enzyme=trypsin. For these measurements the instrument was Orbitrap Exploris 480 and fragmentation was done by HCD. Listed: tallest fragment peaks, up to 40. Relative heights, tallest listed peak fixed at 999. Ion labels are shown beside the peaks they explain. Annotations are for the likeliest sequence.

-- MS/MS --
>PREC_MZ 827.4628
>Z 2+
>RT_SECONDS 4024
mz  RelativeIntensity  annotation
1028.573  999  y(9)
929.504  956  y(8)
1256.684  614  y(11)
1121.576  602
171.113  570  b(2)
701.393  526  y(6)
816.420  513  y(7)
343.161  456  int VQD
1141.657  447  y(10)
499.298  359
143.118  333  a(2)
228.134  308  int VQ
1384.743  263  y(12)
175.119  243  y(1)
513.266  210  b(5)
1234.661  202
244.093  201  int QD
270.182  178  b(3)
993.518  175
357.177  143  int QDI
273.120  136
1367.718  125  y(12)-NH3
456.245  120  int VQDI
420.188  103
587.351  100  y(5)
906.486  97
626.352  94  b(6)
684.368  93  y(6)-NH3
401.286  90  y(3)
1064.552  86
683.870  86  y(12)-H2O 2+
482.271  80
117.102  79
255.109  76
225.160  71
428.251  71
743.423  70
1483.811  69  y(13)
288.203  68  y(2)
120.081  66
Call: AVVQDIVLDNGELLR
Est. probability: 99%
PTMs: none
Chemical formula: C72H124N20O24
Intensity explained: 77%
Bond coverage: 12 of 14
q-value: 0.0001
Order not fixed by the main ion series: A1-V2, G11-E12
Probable second peptide in the scan: GSQFIGASYMIPNIR, 2+, precursor 827.43. Ions: b(3) 273.120, b(4) 420.188, y(4) 499.298, y(6) 743.423, y(7) 906.486, y(8) 993.518, y(9) 1064.552, y(10) 1121.576, y(11) 1234.661